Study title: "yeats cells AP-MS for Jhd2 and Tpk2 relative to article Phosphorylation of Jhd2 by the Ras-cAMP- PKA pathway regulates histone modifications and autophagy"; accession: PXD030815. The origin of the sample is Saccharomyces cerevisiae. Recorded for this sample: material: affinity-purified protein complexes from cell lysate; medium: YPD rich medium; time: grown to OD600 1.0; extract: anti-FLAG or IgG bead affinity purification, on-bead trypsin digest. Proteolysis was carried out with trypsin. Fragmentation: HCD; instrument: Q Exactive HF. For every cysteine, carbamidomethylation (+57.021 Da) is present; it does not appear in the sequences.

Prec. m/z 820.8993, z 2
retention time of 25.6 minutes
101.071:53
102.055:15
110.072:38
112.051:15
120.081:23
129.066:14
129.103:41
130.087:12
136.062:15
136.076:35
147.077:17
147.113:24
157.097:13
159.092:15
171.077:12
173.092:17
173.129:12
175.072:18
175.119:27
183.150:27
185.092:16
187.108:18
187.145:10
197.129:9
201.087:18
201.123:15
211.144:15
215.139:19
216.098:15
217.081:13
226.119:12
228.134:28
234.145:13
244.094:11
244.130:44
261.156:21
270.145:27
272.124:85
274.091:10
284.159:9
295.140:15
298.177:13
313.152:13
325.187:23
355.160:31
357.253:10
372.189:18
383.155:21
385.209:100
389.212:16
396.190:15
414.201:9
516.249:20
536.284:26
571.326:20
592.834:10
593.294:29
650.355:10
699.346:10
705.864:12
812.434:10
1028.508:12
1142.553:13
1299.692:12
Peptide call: AEQGLNSELYFQNK
Estimated probability: 0.99
Not ruled out: n/a
Modifications: none; Calculated monoisotopic mass: 1639.7842 Da; Precursor mass error: -0.1 ppm; Bonds covered: 9 of 13; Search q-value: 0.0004; Protein match: Eukaryotic translation initiation factor 5B (FUN12, P39730); Protein positions: 573-586; Organism: Saccharomyces cerevisiae; Observed mass: 1639.784 Da; Specificity: one end was not made by the enzyme; Order taken from the database: A1-E2, Q3-L5, S7-E8
Marked peaks:
imm(Q) 101.071
y2-NH3+ 244.130
y1-H2O+ 129.103
imm(Y) 136.076
y4+ 536.284
y1+ 147.113
imm(F) 120.081
y2+ 261.156
y3-NH3+ 372.189
b2+ 201.087
a2+ 173.092
y3+ 389.212
imm(E) 102.055
y9+ 1142.553
y1-NH3+ 130.087
y8+ 1028.508
y6+ 812.434
y5+ 699.346